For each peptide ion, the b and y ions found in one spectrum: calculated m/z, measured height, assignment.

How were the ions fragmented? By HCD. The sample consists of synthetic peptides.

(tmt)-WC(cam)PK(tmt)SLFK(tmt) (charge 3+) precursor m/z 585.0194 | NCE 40
[376.276:6201] [y1]
[416.250:7100] [b1]
[515.799:1500] [b4(2+)]
[523.344:6299] [y2]
[540.863:700] [y5(2+)]
[559.315:2500] [b5(2+)]
[576.280:7202] [b2]
[589.389:10000] [y6(2+)]
[615.857:2200] [b6(2+)]
[636.428:3101] [y3]
[669.404:8901] [y7(2+)]
[673.333:100] [b3]
[689.391:1500] [b7(2+)]
[723.460:5601] [y4]
[1030.591:300] [b4]
[1080.718:400] [y5]
[1117.623:300] [b5]
[1177.771:2100] [y6]
[1230.707:200] [b6]
[1337.802:300] [y7]
[1377.775:100] [b7]

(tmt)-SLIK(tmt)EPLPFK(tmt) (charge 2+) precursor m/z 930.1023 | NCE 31
[317.202:900] [b1]
[376.276:3000] [y1]
[430.286:1400] [b2]
[515.339:400] [b5(2+)]
[523.344:300] [y2]
[543.370:2100] [b3]
[620.397:10000] [y3]
[658.921:800] [y7(2+)]
[715.463:800] [y8(2+)]
[733.481:400] [y4]
[742.468:700] [b9(2+)]
[772.005:1400] [y9(2+)]
[830.534:7402] [y5]
[900.628:2800] [b4]
[959.576:2100] [y6]
[1029.671:6899] [b5]
[1126.724:700] [b6]
[1239.808:5698] [b7]
[1316.834:2100] [y7]
[1429.918:1000] [y8]
[1483.929:1000] [b9]

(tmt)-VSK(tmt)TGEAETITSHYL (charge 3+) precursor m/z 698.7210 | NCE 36
[295.165:1000] [y2]
[329.239:600] [b1]
[387.268:300] [b3(2+)]
[432.224:1000] [y3]
[437.792:300] [b4(2+)]
[466.302:200] [b5(2+)]
[519.256:200] [y4]
[530.824:1600] [b6(2+)]
[566.342:1200] [b7(2+)]
[620.304:200] [y5]
[630.864:5200] [b8(2+)]
[681.387:10000] [b9(2+)]
[737.930:3899] [b10(2+)]
[788.453:3701] [b11(2+)]
[831.969:2400] [b12(2+)]
[1131.677:100] [b7]
[1361.768:100] [b9]

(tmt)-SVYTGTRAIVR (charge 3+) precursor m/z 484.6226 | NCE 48
[175.119:10000] [y1]
[274.187:1100] [y2]
[317.202:6099] [b1]
[358.232:2100] [y6(2+)]
[387.271:1300] [y3]
[416.271:8901] [b2]
[437.267:300] [y8(2+)]
[458.309:2900] [y4]
[497.780:3000] [b7(2+)]
[518.799:300] [y9(2+)]
[533.298:700] [b8(2+)]
[579.334:2900] [b3]
[680.382:1000] [b4]
[737.403:1000] [b5]
[838.451:600] [b6]
[994.552:400] [b7]

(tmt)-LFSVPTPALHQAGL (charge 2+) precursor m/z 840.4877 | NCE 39
[132.102:100] [y1]
[189.123:600] [y2]
[343.254:2400] [b1]
[388.219:400] [y4]
[490.323:1899] [b2]
[525.278:1300] [y5]
[577.355:5200] [b3]
[638.362:300] [y6]
[646.882:1500] [b10(2+)]
[676.423:10000] [b4]
[710.911:1400] [b11(2+)]
[746.430:300] [b12(2+)]
[773.476:300] [b5]
[774.940:300] [b13(2+)]
[806.452:500] [y8]
[874.524:3799] [b6]
[1004.552:300] [y10]
[1042.613:3101] [b8]
[1155.698:3000] [b9]

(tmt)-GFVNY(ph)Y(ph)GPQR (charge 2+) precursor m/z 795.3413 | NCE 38
[175.119:10000] [y1]
[287.192:7402] [b1]
[303.178:800] [y2]
[400.230:4600] [y3]
[434.260:9902] [b2]
[457.252:3201] [y4]
[533.328:6699] [b3]
[647.371:7002] [b4]
[700.281:1300] [y5]
[890.401:3899] [b5]
[943.311:1100] [y6]
[1057.354:1801] [y7]
[1133.431:1801] [b6]
[1156.422:1000] [y8]
[1190.452:2700] [b7]
[1287.505:200] [b8]
[1303.491:800] [y9]
[1415.564:1801] [b9]

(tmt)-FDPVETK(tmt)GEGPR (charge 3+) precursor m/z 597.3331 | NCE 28
[175.119:400] [y1]
[272.172:200] [y2]
[329.193:2700] [y3]
[377.239:600] [b1]
[436.761:100] [y6(2+)]
[487.285:1200] [y7(2+)]
[492.266:7798] [b2]
[515.257:100] [y5]
[551.806:100] [y8(2+)]
[589.318:300] [b3]
[601.341:100] [y9(2+)]
[638.371:400] [b7(2+)]
[649.867:10000] [y10(2+)]
[666.882:200] [b8(2+)]
[688.387:200] [b4]
[707.380:400] [y11(2+)]
[731.403:2200] [b9(2+)]
[759.914:400] [b10(2+)]
[808.440:400] [b11(2+)]
[817.429:3701] [b5]

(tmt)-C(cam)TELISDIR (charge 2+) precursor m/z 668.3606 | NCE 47
[175.119:6201] [y1]
[288.203:10000] [y2]
[390.201:1600] [b1]
[490.262:100] [y4]
[491.249:900] [b2]
[620.291:3101] [b3]
[716.430:200] [y6]
[733.375:1100] [b4]
[846.459:200] [b5]
[1048.518:100] [b7]

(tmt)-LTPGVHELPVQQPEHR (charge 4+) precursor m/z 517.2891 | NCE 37
[156.593:100] [y2(2+)]
[175.119:2200] [y1]
[269.640:900] [y4(2+)]
[312.178:2500] [y2]
[343.254:400] [b1]
[417.755:3101] [b6(2+)]
[441.220:600] [y3]
[444.302:600] [b2]
[482.277:10000] [b7(2+)]
[495.759:200] [y8(2+)]
[538.273:5698] [y4]
[538.819:8701] [b8(2+)]
[587.345:1500] [b9(2+)]
[598.376:600] [b4]
[636.879:1300] [b10(2+)]
[666.332:2100] [y5]
[697.445:2100] [b5]
[700.909:200] [b11(2+)]
[794.390:500] [y6]
[834.503:200] [b6]
[893.459:100] [y7]
[963.546:500] [b7]
[990.512:100] [y8]
[1076.630:600] [b8]

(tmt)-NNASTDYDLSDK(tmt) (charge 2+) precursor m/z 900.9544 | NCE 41
[344.213:5498] [b1]
[376.276:10000] [y1]
[458.256:6299] [b2]
[491.303:1600] [y2]
[529.293:3601] [b3]
[578.335:2500] [y3]
[616.325:2300] [b4]
[691.419:3401] [y4]
[717.373:700] [b5]
[806.446:800] [y5]
[832.400:4600] [b6]
[969.509:1300] [y6]
[995.463:400] [b7]
[1084.536:400] [y7]
[1110.490:2800] [b8]
[1185.584:300] [y8]
[1223.574:200] [b9]
[1272.616:400] [y9]
[1310.606:100] [b10]
[1343.653:200] [y10]
[1425.633:300] [b11]
[1457.696:100] [y11]